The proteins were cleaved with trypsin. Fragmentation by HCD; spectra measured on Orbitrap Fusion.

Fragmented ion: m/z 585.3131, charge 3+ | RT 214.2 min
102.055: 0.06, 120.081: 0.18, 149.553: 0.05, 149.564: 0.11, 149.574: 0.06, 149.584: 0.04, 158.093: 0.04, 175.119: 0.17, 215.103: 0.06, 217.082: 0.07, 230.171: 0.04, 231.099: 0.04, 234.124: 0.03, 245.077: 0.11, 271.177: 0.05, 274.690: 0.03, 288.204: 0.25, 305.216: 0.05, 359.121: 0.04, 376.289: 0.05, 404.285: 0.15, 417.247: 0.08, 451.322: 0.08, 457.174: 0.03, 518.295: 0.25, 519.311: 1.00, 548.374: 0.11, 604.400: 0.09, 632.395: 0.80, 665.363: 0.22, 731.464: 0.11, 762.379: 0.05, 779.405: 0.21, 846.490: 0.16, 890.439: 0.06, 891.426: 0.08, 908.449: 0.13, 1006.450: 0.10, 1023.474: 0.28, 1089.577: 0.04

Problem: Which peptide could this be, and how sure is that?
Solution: (+304.21)-VDLVDENFTELR, probability 0.99

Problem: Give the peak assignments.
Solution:
- 175.119: y1
- 288.204: y2
- 417.247: y3
- 518.295: y4
- 665.363: y5
- 779.405: y6
- 908.449: y7
- 1023.474: y8
- 404.285: b1
- 519.311: b2
- 632.395: b3
- 731.464: b4
- 846.490: b5
- 1089.577: b7
- 158.093: y1-NH3
- 271.177: y2-NH3
- 762.379: y6-NH3
- 890.439: y7-H2O
- 891.426: y7-NH3
- 1006.450: y8-NH3
- 376.289: a1
- 604.400: a3
- 215.103: internal VD
- 217.082: internal DE-CO
- 231.099: internal TE
- 245.077: internal DE
- 359.121: internal DEN
- 102.055: imm(E)
- 120.081: imm(F)
- 305.216: cleaved tag

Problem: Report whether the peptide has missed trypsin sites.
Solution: No, none.

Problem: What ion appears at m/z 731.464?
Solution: m/z 731.464: b4, the first 4 residues (VDLV), charge 1+.